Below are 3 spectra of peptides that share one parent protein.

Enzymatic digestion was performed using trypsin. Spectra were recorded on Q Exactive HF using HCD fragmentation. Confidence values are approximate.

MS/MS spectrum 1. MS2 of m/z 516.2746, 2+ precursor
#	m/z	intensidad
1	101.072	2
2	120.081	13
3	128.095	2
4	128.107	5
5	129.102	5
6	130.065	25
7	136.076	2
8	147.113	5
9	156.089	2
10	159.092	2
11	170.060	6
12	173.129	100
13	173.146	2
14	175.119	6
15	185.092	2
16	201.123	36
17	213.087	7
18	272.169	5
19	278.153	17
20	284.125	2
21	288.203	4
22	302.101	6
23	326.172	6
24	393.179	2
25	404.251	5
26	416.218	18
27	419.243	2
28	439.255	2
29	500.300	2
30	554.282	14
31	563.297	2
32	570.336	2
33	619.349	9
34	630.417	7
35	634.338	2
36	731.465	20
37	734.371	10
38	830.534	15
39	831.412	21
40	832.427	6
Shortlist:
1. SIPDLLDMK (firm)
Ions assigned:
129.102,y1-H2O
147.113,y1
173.129,a2
185.092,PD-CO internal
201.123,b2
213.087,PD internal
278.153,y2
326.172,IPD internal
393.179,y3
416.218,y7^2
439.255,IPDL internal
554.282,PDLLD internal
619.349,y5
734.371,y6
Likely interfering peptide: SLVTILGTVK, 2+, precursor 515.83. Ions: y4 404.251, y6 630.417, y7 731.465, y8 830.534

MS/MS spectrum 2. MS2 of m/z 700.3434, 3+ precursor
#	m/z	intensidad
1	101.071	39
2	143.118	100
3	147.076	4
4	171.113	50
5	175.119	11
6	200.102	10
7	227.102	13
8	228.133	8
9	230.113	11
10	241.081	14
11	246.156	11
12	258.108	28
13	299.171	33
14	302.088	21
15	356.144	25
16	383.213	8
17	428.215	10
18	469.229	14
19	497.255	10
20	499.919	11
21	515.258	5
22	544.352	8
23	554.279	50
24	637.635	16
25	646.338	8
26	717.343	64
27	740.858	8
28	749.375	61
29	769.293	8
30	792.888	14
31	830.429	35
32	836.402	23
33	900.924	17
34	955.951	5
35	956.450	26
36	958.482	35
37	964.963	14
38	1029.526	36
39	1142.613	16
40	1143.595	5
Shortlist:
1. AVQESSPEELAQLYGNHAR (firm)
Ions assigned:
101.071,immonium Q
143.118,a2
171.113,b2
175.119,y1
200.102,AQ internal
227.102,PE internal
228.133,VQ internal
230.113,QE-CO internal
246.156,y2
258.108,QE internal
299.171,b3
356.144,PEE internal
383.213,y3
428.215,b4
469.229,PEEL internal
497.255,y4
515.258,y9^2
554.279,y5
717.343,y6
740.858,y13-NH3^2
749.375,y13^2
792.888,y14^2
830.429,y7
836.402,y15^2
900.924,y16^2
955.951,y17-H2O^2
956.450,y17-NH3^2
958.482,y8
964.963,y17^2
1029.526,y9
1142.613,y10

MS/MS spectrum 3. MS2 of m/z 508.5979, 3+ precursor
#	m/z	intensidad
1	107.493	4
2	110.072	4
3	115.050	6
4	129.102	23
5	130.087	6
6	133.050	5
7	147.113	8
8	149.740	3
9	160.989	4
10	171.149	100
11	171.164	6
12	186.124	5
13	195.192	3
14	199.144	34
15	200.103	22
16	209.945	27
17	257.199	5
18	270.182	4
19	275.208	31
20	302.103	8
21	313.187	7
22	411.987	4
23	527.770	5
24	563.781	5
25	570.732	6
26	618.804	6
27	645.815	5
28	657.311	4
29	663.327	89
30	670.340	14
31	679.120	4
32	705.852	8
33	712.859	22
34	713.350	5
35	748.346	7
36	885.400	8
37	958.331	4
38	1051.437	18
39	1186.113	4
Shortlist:
1. VVAQLQHNDEDKK (firm)
Ions assigned:
110.072,immonium H
129.102,y1-H2O
130.087,y1-NH3
147.113,y1
171.149,a2
199.144,b2
200.103,AQ internal
257.199,y2-H2O
270.182,b3
275.208,y2
313.187,AQL internal
563.781,y9^2
618.804,y10-H2O^2
663.327,y11^2
712.859,y12^2
748.346,y6
885.400,y7

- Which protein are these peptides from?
  ATP-dependent DNA helicase (BSQ49_01095, A0A3S6QM28, Liquorilactobacillus hordei).

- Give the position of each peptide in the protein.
  AVQESSPEELAQLYGNHAR (408-426), SIPDLLDMK (472-480), VVAQLQHNDEDKK (643-655).

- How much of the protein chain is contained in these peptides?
  41 of 766 amino acid residues (5%).